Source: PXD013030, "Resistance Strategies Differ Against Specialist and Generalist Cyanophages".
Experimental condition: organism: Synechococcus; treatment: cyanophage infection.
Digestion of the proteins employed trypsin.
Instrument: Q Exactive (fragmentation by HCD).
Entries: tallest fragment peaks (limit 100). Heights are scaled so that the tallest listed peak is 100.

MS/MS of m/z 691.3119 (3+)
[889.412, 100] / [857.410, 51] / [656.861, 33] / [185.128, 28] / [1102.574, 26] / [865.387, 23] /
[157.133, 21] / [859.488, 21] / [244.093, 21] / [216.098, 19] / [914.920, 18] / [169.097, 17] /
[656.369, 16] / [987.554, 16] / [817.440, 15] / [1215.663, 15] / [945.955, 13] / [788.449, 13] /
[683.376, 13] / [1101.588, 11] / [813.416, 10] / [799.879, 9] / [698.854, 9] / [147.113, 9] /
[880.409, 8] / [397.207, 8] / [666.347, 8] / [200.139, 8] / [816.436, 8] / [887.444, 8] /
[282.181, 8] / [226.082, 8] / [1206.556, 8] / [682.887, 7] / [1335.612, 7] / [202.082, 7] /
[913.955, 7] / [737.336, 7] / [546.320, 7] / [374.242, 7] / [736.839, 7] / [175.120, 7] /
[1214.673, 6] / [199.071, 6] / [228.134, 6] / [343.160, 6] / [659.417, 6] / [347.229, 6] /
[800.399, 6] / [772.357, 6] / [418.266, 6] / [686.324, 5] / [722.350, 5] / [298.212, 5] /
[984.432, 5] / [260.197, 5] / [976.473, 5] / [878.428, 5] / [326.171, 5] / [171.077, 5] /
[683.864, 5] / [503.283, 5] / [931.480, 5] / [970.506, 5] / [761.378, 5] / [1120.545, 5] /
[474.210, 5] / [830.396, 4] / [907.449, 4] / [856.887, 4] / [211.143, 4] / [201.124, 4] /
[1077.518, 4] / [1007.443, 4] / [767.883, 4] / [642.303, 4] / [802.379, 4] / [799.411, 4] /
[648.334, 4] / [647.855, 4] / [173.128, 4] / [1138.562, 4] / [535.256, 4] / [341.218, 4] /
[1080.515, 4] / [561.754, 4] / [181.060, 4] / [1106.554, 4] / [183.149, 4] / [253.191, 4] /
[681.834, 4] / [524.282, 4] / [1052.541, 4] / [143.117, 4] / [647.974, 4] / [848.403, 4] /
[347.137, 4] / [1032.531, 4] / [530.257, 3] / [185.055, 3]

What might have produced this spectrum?
NEVGEAHEETYFYEGGIK [99%]

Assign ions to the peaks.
[(147.113, "y1"), (216.098, "a2"), (226.082, "b2-H2O"), (228.134, "int(GGI)"), (244.093, "b2"), (260.197, "y2"), (343.160, "b3"), (374.242, "y4"), (503.283, "y5"), (530.257, "y9-H2O++"), (648.334, "y6-H2O"), (666.347, "y6"), (736.839, "y12++"), (737.336, "y12++ iso1"), (772.357, "y13++"), (813.416, "y7"), (856.887, "y15-NH3++"), (865.387, "y15++"), (914.920, "y16++"), (976.473, "y8"), (1077.518, "y9"), (1206.556, "y10"), (1335.612, "y11")]

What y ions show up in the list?
y1, y2, y4, y5, y6, y7, y8, y9, y10, y11, y12, y13, y15 and y16.

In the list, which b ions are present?
b2 and b3.

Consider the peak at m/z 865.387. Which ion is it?
The ion y15++ gives the peak at m/z 865.387; it corresponds to the last 15 residues (GEAHEETYFYEGGIK), charge 2+.

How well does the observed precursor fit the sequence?
The error is -1.5 ppm relative to the theoretical m/z of 691.3130.